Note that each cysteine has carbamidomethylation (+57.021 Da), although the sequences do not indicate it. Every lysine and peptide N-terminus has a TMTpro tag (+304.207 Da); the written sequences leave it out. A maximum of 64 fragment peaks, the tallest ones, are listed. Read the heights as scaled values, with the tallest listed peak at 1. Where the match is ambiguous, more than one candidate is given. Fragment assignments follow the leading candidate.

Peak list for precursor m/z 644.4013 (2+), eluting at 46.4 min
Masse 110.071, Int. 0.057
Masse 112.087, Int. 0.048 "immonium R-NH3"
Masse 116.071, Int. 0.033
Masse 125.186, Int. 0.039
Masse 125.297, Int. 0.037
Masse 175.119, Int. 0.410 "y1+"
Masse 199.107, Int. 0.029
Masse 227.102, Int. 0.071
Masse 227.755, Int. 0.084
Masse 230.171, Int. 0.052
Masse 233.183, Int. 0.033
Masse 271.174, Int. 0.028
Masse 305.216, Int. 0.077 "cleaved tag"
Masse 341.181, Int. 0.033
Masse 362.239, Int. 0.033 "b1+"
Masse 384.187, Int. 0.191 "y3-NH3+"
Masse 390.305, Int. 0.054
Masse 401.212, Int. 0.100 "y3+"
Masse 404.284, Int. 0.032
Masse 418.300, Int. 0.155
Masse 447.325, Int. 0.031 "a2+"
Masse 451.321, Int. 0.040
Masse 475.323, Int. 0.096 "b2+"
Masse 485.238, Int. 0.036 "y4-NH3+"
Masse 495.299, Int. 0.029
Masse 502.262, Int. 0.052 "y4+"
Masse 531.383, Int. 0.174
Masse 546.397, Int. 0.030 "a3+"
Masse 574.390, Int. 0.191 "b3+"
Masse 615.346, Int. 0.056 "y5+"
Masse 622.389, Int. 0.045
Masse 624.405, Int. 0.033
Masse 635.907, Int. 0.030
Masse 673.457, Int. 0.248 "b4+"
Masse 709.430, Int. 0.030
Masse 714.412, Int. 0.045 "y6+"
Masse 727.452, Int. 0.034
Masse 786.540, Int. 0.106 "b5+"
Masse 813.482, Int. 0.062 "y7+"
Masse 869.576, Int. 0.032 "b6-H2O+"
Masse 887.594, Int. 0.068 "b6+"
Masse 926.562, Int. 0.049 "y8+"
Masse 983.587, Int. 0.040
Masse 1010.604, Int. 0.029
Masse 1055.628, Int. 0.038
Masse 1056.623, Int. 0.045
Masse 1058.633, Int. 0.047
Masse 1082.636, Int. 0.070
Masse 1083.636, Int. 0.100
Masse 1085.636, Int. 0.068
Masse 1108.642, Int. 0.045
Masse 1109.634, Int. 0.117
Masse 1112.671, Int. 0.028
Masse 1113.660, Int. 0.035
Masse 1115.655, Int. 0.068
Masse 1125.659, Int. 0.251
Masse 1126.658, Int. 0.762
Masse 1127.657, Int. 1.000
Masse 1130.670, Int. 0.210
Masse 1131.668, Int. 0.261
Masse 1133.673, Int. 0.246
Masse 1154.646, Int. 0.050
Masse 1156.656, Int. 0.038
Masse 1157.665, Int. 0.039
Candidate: GLVVLTPER [very high]
Elemental formula: C52[13C]7H103N13[15N]2O16 | Mass error: -0.2 ppm | Bonds covered: 7 of 8 | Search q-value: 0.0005 | From protein: Disintegrin and metalloproteinase domain-containing protein 15 (ADAM15, Q13444) | Protein's organism: Homo sapiens

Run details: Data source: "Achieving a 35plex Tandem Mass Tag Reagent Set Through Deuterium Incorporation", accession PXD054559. Organism: Homo sapiens. Recorded for this sample: material: cells. Proteins were digested with trypsin. The peptide ions were fragmented by HCD.